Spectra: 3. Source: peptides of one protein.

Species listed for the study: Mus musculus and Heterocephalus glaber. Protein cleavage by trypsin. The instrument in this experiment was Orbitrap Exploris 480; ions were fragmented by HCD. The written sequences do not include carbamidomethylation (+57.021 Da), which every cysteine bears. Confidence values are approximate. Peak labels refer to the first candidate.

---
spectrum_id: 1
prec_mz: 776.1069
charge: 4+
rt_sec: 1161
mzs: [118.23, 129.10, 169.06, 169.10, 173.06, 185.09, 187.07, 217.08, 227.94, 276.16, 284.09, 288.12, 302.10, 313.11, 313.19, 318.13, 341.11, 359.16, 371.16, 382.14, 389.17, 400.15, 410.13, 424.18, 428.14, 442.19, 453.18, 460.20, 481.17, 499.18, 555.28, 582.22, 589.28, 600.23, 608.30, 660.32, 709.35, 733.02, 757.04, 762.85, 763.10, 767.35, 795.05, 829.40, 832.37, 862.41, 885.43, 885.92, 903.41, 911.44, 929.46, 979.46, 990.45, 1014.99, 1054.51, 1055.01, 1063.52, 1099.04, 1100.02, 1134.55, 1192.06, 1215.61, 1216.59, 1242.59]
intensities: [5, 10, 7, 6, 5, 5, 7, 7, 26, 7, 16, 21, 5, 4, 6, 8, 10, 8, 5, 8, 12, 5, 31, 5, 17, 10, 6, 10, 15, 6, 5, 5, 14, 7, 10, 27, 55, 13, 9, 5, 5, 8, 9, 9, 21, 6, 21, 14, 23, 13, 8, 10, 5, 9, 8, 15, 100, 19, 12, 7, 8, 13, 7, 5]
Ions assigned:
y2 +EK	276.16
y5 +PSE	589.28
y6 +A	660.32
y8 +GD	832.37
y9 +A	903.41
y12 +PSK	1215.61
y12 2+	608.30
y17 2+	885.43
y19 2+ +TS	979.46
y20 2+ +A	1014.99
y21 2+ +P	1063.52
y21 3+	709.35
y22 2+ +A	1099.04
y22 3+	733.02
y23 2+ +A	1134.55
y24 2+ +D	1192.06
y24 3+	795.05
y25 2+ +T	1242.59
y26 3+ +T	862.41
b2 +EG	187.07
b3 +D	302.10
b23 2+	1100.02
y1-H2O	129.10
y21-H2O 2+	1054.51
y21-NH3 2+	1055.01
b2-H2O	169.06
b3-H2O	284.09
b4-H2O	341.11
b5-H2O	428.14
b6-H2O	499.18
b7-H2O	600.23
int(AP)	169.10
int(GD)	173.06
int(SP)	185.09
int(TD)	217.08
int(TDA)	288.12
int(SPK)	313.19
int(TTD)	318.13
int(TDAA)	359.16
int(DAPS)	371.16
int(ATTD)	389.17
int(PKAEE)	555.28
Likeliest peptide: EGDGSATTDAAPATSPKAEEPSKAGDAPSEEK
Certainty: 0.99
Not ruled out: -

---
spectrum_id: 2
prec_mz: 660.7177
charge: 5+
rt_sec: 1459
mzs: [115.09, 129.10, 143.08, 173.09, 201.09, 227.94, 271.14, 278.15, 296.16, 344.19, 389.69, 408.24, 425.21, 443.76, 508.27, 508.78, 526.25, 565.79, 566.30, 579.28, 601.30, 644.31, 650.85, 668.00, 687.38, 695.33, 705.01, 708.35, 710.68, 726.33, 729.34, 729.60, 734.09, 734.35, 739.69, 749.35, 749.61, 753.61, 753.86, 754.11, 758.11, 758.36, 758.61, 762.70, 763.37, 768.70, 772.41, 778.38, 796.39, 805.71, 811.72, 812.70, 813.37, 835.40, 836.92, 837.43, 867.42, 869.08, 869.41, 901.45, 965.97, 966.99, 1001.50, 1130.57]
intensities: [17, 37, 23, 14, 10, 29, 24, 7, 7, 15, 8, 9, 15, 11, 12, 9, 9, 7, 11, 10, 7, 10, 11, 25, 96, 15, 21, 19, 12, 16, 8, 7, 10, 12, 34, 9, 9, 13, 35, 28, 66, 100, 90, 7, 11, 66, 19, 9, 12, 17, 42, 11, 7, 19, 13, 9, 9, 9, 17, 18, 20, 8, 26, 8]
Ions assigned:
y6	687.38
y6 2+	344.19
y7 2+ +K	408.24
y8 2+ +A	443.76
y10 +DE	1130.57
y10 2+	565.79
y12 2+ +AV	650.85
y13 2+ +D	708.35
y14 2+ +K	772.41
y15 2+ +E	836.92
y16 2+ +E	901.45
y16 3+	601.30
y17 2+ +E	965.97
y17 3+	644.31
y18 2+ +A	1001.50
y18 3+	668.00
y19 3+ +Q	710.68
y20 3+ +S	739.69
y21 3+ +S	768.70
y22 3+ +E	811.72
y23 3+ +A	835.40
y24 3+ +T	869.08
b2 +AA	143.08
b3 +Q	271.14
b6 +PPT	566.30
b7 +E	695.33
b8 +T	796.39
b9 +A	867.42
b8-H2O	778.38
a2	115.09
int(TA)	173.09
int(AE)	201.09
int(PPT-H2O)	278.15
int(PPT)	296.16
int(PPTE)	425.21
int(PPTET)	526.25
y24 3+ M+1	869.41
Likeliest peptide: AAQPPTETAESSQAEEEKDAVDEAKPKESAR
Certainty: 0.99
Not ruled out: -

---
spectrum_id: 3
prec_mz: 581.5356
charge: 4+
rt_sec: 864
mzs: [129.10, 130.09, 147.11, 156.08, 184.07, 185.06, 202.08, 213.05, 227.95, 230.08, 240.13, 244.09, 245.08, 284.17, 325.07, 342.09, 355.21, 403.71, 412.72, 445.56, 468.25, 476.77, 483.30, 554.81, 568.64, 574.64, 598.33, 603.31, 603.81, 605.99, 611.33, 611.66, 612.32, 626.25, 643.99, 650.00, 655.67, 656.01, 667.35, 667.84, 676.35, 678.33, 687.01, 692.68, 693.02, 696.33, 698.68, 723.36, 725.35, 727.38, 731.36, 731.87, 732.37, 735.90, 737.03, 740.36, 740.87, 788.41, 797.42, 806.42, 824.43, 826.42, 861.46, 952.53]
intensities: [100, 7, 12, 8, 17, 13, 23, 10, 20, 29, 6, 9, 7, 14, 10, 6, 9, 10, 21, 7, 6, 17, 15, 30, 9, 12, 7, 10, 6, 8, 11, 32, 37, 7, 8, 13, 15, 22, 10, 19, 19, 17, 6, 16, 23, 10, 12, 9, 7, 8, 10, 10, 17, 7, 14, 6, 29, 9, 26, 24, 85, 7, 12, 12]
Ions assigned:
y1 +K	147.11
y2 +H	284.17
y3 +A	355.21
y4 +K	483.30
y5 +D	598.33
y6 +E	727.38
y7 +P	824.43
y7 2+	412.72
y8 +K	952.53
y8 2+	476.77
y10 2+ +GV	554.81
y11 2+ +D	612.32
y12 2+ +Q	676.35
y13 2+ +E	740.87
y14 2+ +I	797.42
y15 2+ +K	861.46
y15 3+	574.64
y17 3+ +DQ	655.67
y18 3+ +E	698.68
y19 3+ +D	737.03
b2 +ND	230.08
y1-H2O	129.10
y1-NH3	130.09
y7-H2O	806.42
y7-H2O 2+	403.71
y8-NH3 2+	468.25
y11-H2O 2+	603.31
y11-NH3 2+	603.81
y12-H2O 2+	667.35
y12-NH3 2+	667.84
y13-H2O 2+	731.87
y13-NH3 2+	732.37
y14-H2O 2+	788.41
b2-NH3	213.05
b3-NH3	342.09
a2	202.08
int(DQ)	244.09
int(DE)	245.08
y17 3+ M+1	656.01
Likeliest peptide: NDEDQKIEQDGVKPEDKAHK
Certainty: 0.99
Not ruled out: -

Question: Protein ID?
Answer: Neuromodulin (Gap43, P06837, Mus musculus).

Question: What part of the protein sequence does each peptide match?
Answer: NDEDQKIEQDGVKPEDKAHK (14-33), EGDGSATTDAAPATSPKAEEPSKAGDAPSEEK (82-113), AAQPPTETAESSQAEEEKDAVDEAKPKESAR (182-212).

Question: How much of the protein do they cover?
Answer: Of the 227 residues in the protein, the peptides cover 83, or 37%.